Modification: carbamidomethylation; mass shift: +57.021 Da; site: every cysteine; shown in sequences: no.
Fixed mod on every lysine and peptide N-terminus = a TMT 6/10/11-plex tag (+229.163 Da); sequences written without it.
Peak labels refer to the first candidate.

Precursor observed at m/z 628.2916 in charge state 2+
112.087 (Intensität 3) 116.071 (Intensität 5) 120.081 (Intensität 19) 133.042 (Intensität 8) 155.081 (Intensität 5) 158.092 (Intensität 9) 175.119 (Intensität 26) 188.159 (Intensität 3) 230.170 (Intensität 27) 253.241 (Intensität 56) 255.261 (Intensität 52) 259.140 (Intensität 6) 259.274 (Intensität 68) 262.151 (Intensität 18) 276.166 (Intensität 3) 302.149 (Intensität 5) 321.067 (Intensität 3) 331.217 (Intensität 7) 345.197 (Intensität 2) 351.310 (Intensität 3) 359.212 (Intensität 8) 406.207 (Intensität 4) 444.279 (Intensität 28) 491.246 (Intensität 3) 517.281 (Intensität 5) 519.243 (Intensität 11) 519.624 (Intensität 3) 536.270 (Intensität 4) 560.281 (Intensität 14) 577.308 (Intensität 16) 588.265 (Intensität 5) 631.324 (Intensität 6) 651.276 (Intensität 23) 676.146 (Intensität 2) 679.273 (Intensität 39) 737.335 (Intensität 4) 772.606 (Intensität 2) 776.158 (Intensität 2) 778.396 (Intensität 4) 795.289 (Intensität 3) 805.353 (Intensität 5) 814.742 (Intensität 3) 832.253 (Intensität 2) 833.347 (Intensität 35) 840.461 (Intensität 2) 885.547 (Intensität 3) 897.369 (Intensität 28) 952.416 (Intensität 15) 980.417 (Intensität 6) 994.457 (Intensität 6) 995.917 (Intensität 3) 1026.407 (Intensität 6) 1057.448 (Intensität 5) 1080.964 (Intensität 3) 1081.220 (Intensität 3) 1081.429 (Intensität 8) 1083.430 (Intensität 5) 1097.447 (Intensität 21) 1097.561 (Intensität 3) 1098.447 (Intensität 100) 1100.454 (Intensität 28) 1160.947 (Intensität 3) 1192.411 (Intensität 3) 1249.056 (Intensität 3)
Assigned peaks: 175.119 [y(1) +R] | 276.166 [y(2) +T] | 577.308 [y(5) +PGF] | 737.335 [y(6) +C] | 897.369 [y(7) +C] | 359.212 [b(1) +E] | 519.243 [b(2) +C] | 679.273 [b(3) +C] | 833.347 [b(5) +PG] | 980.417 [b(6) +F] | 158.092 [y(1)-NH3] | 259.140 [y(2)-NH3] | 406.207 [y(3)-NH3] | 560.281 [y(5)-NH3] | 331.217 [a(1)] | 491.246 [a(2)] | 651.276 [a(3)] | 805.353 [a(5)] | 952.416 [a(6)] | 302.149 [internal PGF] | 112.087 [R-NH3 immonium] | 120.081 [F immonium] | 133.042 [C(cam) immonium] | 230.170 [tag ion]
Leading candidate: ECCPGFTR (secure)
Formula: C49[13C]4H83N14[15N]O16S2
Calculated monoisotopic mass: 1254.5688 Da
Mass error: -0.1 ppm
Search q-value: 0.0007
Organism: Mytilus galloprovincialis
Precursor neutral mass: 1254.569 Da
Order taken from the database: P4-G5

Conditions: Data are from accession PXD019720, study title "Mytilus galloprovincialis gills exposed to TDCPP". Sample: Mytilus galloprovincialis. Recorded for this sample: run type: fraction series; material: gills; mixed conditions: control, solvent control (acetone) and TDCPP 10 µg/L at 7 and 28 days; extract: high pH reversed-phase peptide fraction; fraction: fraction 3. The sample was digested using trypsin. Mass spectrometer: LTQ Orbitrap Elite.